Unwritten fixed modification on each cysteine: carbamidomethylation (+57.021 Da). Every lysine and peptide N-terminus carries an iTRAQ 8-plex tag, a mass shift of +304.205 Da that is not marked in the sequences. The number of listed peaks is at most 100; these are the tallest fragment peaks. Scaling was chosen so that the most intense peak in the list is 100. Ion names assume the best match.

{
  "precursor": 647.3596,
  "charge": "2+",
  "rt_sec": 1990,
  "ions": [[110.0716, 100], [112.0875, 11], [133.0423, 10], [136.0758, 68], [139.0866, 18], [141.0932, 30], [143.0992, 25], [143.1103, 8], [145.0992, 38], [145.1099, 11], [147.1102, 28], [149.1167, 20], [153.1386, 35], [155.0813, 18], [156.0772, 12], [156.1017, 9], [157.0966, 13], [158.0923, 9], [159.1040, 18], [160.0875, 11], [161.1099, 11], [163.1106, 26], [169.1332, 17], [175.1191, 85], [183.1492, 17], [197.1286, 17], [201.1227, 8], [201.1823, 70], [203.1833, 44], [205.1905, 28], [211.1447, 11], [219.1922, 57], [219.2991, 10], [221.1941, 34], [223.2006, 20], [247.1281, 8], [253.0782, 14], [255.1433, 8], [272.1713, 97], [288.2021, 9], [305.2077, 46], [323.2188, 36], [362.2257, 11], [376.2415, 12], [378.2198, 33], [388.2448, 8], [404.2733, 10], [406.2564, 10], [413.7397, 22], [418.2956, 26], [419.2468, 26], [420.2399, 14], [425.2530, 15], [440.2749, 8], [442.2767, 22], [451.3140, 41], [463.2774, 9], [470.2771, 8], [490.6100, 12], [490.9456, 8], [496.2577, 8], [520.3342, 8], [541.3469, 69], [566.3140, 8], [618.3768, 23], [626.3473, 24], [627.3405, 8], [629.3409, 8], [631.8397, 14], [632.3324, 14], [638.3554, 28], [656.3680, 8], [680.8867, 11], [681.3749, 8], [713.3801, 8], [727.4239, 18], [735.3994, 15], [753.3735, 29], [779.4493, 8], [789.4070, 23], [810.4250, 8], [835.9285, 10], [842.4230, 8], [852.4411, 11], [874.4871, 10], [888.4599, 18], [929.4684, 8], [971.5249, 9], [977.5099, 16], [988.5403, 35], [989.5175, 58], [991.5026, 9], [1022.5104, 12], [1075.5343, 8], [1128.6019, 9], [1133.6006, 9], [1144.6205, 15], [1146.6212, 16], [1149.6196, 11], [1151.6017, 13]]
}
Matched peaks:
y1 +R	175.1191
y4 +PLG	442.2767
y5 +V	541.3469
y6 +D	656.3680
y8 +TM	888.4599
b1 +T	406.2564
b3 +TM	638.3554
b4 +D	753.3735
b5 +V	852.4411
y1-NH3	158.0923
y4-NH3	425.2530
R-NH3 immonium	112.0875
Putative IDs: {"TTMDVPLGR": "60%"}
Precursor neutral mass: 1292.705 Da

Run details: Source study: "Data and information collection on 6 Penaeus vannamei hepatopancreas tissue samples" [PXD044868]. Sample species: Penaeus vannamei. Sample conditions: material: hepatopancreas; treatment: white spot syndrome virus infection; time: 12 h post infection. Protein digestion was performed with trypsin. These spectra were measured on Q Exactive HF.